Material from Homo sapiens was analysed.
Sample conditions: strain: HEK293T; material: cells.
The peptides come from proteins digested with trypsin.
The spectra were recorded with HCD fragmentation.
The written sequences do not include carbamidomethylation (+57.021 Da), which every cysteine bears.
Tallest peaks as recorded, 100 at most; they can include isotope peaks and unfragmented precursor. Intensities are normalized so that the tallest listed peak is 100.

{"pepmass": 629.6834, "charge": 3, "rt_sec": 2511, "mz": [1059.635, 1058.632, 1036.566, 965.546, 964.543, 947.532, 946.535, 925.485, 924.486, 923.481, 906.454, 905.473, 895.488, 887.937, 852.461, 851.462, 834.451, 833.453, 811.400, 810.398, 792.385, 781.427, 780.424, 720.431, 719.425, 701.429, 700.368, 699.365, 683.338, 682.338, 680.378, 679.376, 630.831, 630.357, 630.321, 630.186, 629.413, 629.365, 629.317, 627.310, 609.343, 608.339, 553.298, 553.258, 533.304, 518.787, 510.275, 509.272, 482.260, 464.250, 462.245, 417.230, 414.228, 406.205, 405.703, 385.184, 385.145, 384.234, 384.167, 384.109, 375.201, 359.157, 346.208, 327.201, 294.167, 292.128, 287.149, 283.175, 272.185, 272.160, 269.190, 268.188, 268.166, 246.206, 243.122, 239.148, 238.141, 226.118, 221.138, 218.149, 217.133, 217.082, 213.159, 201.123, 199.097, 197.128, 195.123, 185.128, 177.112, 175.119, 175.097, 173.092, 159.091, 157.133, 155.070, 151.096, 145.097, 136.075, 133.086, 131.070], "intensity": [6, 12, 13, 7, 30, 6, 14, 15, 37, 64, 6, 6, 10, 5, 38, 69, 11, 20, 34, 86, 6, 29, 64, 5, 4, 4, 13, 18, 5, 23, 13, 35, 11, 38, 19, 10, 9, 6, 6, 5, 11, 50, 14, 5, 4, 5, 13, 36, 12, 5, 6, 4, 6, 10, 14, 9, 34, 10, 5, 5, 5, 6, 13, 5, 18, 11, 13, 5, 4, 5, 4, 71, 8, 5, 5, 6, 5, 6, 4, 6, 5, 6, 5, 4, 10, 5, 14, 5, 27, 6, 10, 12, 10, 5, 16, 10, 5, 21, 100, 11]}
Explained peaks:
m/z 218.149: y2 +AK
m/z 346.208: y3 +Q
m/z 509.272: y4 +Y
m/z 608.339: y5 +V
m/z 679.376: y6 +A
m/z 780.424: y7 +T
m/z 851.462: y8 +A
m/z 964.543: y9 +L
m/z 177.112: b3 2+ +[-17.0265]-QLK
m/z 482.260: b4 +E
m/z 553.298: b5 +A
m/z 682.338: b6 +E
m/z 810.398: b7 +Q
m/z 405.703: b7 2+
m/z 923.481: b8 +I
m/z 462.245: b8 2+
m/z 1036.566: b9 +L
m/z 518.787: b9 2+
m/z 201.123: y2-NH3
m/z 833.453: y8-H2O
m/z 417.230: y8-H2O 2+
m/z 946.535: y9-H2O
m/z 464.250: b4-H2O
m/z 792.385: b7-H2O
m/z 905.473: b8-H2O
m/z 906.454: b8-NH3
m/z 197.128: a2
m/z 895.488: a8
m/z 145.097: AT-CO internal
m/z 157.133: LA-CO internal
m/z 173.092: AT internal
m/z 185.128: LA internal
m/z 272.160: TAV internal
m/z 292.128: YQ internal
m/z 136.075: imm Y
m/z 406.205: b7 2+ isotope
m/z 510.275: y4 isotope
m/z 609.343: y5 isotope
m/z 680.378: y6 isotope
m/z 683.338: b6 isotope
m/z 781.427: y7 isotope
m/z 811.400: b7 isotope
m/z 834.451: y8-H2O isotope
m/z 852.461: y8 isotope
m/z 924.486: b8 isotope
m/z 925.485: b8 2nd isotope
m/z 947.532: y9-H2O isotope
m/z 965.546: y9 isotope
Call: [-17.0265]-QLKEAEQILATAVYQAK (confidence 0.99)
Modifications: cyclisation to pyroglutamate on the N-terminus
Formula: C85H139N21O27
Monoisotopic mass: 1886.0149 Da
Bond coverage: 13 of 16
Protein: Mediator of RNA polymerase II transcription subunit 4 (MED4, Q9NPJ6)
Organism: Homo sapiens
Neutral mass: 1886.028 Da